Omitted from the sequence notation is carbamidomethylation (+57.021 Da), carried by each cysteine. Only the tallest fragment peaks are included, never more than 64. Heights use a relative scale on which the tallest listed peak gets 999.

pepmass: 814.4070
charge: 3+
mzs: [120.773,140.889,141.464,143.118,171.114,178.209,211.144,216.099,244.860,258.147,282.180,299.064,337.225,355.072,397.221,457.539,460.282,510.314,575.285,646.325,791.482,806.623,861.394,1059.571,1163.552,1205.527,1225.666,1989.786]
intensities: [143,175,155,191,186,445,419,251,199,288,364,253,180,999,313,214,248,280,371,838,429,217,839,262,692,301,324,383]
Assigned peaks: y2-NH3 258.147, internal-PLA 282.180, b3 397.221, b4 510.314, y5 575.285, y6 646.325, b7 791.482, y8 861.394, y11 1205.527
Peptide matches:
#1 WPIIPLAVSQMDTQSQAANDQK (confidence 90%)
Calculated mass: 2440.2057 Da; Cleavages seen: 7 of 21; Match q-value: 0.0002; Source protein: PHD finger protein rhinoceros (LOC113508782, A0A7E5X5F8); Location: 1670-1691; Species: Trichoplusia ni; Measured neutral mass: 2440.199 Da

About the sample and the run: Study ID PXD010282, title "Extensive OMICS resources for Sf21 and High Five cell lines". Organisms in this study: Spodoptera frugiperda and Trichoplusia ni. The sample: strain: High Five; material: cells; extract: tryptic peptides, high pH reversed-phase prefractionated; method: MaxQuant Andromeda peak list, HCD FTMS. Digestion enzyme: trypsin. Charge deconvolution was applied to those fragments whose charge was readable.